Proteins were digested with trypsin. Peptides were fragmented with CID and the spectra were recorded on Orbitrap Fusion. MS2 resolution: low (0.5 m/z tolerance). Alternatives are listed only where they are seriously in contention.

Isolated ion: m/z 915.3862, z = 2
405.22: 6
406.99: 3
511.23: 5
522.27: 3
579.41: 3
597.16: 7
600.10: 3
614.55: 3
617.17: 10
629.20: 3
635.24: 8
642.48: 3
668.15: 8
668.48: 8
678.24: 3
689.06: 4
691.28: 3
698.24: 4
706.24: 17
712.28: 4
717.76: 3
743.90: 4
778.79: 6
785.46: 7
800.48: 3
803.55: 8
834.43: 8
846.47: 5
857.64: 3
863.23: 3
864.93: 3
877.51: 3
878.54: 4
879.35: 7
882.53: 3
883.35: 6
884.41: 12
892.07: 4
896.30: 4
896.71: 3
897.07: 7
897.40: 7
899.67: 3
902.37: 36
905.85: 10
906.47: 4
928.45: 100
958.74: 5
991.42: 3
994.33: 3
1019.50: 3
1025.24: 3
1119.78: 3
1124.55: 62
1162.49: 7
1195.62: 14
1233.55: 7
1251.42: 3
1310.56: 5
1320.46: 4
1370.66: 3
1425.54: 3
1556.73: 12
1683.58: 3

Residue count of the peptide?
16 residues long.

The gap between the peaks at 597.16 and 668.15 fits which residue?
The difference is 70.99, which corresponds to alanine (A), residue mass 71.04.

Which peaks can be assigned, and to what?
597.16 is y5; 668.15 is y6 +A; 928.45 is y8 +PY; 1124.55 is y10 +PV; 1195.62 is y11 +A; 1310.56 is y12 +D; 1556.73 is y14 +MD; 635.24 is b5; 706.24 is b6 +A; 902.37 is b8 +PV; 1162.49 is b10 +PY; 1233.55 is b11 +A; 1320.46 is b12 +S; 1683.58 is b15 +SM[Oxidation]E; 617.17 is b5-H2O; 785.46 is b7-H2O; 884.41 is b8-H2O; 678.24 is a6; 906.47 is precursor-H2O^2+

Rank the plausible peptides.
LC[Carbamidomethyl]MDDAPVPYASSM[Oxidation]EK
P(correct): 99%

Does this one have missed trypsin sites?
No, none.